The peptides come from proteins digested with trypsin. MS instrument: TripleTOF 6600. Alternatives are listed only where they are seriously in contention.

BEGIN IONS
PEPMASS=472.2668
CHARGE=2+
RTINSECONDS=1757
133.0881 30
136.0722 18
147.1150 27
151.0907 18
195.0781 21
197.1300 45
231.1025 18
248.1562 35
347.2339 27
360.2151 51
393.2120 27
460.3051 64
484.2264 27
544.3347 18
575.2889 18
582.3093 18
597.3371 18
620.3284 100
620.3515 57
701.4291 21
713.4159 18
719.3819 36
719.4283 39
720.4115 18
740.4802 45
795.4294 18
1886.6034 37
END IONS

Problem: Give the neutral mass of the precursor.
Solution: Computed: 942.519 Da. Method: (m/z − 1.00728) × 2.

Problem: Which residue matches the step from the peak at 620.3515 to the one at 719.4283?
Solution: Between the peaks lies a gap of 99.0768, matching valine (V), for which the residue mass is 99.0684.

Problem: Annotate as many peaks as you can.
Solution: {"y1": 147.12, "a2": 197.13, "y3": 347.23, "y6++": 360.22, "b4": 484.23, "y5": 620.35, "y6": 719.43}

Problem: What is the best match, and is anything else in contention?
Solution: (-17.03)-QIVC(+57.02)LVTK (0.99)

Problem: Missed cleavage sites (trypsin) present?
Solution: There are none.

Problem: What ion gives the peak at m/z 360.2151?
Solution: Ion: y6++. m/z: 360.2151. Corresponds to the last 6 residues (VCLVTK), charge 2+.